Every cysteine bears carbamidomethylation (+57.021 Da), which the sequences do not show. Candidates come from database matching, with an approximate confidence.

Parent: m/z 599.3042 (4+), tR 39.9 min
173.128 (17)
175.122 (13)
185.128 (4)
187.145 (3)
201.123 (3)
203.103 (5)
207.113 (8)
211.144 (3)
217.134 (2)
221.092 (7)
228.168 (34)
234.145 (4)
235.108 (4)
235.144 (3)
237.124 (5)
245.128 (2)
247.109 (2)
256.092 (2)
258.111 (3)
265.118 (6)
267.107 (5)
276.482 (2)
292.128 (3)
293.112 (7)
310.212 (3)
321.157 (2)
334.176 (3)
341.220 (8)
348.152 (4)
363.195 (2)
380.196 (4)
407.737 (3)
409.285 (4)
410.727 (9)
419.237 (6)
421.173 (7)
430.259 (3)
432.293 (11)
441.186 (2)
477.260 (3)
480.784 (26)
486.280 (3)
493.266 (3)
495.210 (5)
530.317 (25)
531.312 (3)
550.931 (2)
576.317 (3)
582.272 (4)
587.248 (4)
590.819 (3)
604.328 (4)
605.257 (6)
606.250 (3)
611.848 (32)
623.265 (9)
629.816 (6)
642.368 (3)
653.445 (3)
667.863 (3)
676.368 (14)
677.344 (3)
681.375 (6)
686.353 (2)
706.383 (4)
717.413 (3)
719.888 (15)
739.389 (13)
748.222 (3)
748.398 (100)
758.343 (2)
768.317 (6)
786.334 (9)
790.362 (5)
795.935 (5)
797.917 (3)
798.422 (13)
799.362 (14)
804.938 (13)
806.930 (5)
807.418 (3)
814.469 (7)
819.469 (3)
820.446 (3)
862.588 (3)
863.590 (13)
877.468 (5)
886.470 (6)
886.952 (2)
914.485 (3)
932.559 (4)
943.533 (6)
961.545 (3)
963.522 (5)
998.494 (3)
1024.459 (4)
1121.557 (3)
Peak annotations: 175.12 = y1; 430.26 = y7(2+); 480.78 = y8(2+); 530.32 = y9(2+); 611.85 = y10(2+); 676.37 = y11(2+); 719.89 = y12(2+); 748.40 = y13(2+); 804.94 = y14(2+); 886.47 = y15(2+); 203.10 = b2; 495.21 = b4; 623.27 = b5; 786.33 = b6; 642.37 = y5-NH3; 943.53 = y8-NH3; 667.86 = y11-NH3(2+); 739.39 = y13-H2O(2+); 795.94 = y14-H2O(2+); 877.47 = y15-H2O(2+); 348.15 = b3-H2O; 605.26 = b5-H2O; 768.32 = b6-H2O; 173.13 = internal VT-CO; 201.12 = internal VT; 237.12 = internal TY-CO; 247.11 = internal TY-H2O; 258.11 = internal EQ; 265.12 = internal TY; 292.13 = internal QY; 293.11 = internal YE; 334.18 = internal YLG; 421.17 = internal YEQ
Assignment: TTYEQYLGSEYVTSITNLRR
Probability: 0.99
PTMs: none; Calculated mass: 2393.1863 Da; Share of listed intensity explained: 56%; Bond coverage: 12 of 19; Protein: Lactotransferrin (LTF, O77811); Position in protein: 661-680; Species: Equus caballus; Observed mass: 2393.188 Da; Order not shown by the fragments: Y3-E4, S14-R19

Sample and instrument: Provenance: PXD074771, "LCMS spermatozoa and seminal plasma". Organism: Equus caballus. Ejaculates separated into seminal plasma and sperm pellet; proteins digested and analysed by Vanquish nanoLC with Orbitrap Exploris 240 in DDA mode; Sequest HT search against horse UniProt proteome, 1% FDR. The sample: material: seminal plasma. Digested with trypsin. Fragmented by HCD.